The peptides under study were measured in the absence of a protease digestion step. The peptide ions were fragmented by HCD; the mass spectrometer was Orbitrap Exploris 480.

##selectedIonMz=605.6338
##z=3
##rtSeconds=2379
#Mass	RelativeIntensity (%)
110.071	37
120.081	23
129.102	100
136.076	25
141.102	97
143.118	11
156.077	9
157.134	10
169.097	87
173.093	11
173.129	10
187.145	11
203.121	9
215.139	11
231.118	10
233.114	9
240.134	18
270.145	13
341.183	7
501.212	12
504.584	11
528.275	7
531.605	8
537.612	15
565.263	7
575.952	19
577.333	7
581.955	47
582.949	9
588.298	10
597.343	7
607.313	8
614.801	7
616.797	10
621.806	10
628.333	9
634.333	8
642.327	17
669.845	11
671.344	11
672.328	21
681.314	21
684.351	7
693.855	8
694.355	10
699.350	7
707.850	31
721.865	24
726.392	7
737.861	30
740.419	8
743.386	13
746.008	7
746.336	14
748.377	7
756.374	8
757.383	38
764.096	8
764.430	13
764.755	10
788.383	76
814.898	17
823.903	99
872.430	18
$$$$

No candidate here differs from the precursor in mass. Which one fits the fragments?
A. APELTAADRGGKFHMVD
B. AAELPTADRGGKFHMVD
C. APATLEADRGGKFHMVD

APATLEADRGGKFHMVD (C).

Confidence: 99%
Peaks accounted for: {"823.90": "y15++", "141.10": "a2", "169.10": "b2", "788.38": "y14++", "581.96": "y16+++", "110.07": "Imm-H", "737.86": "y13++", "120.08": "Imm-F", "681.31": "y12++", "240.13": "b3", "872.43": "y16++", "814.90": "y15-H2O++", "270.15": "int(PAT)", "501.21": "y4", "187.15": "int(TL-CO)", "173.09": "int(AT)", "215.14": "int(TL)", "616.80": "y11++", "231.12": "int(MV)", "203.12": "int(MV-CO)", "233.11": "y2", "341.18": "b4"}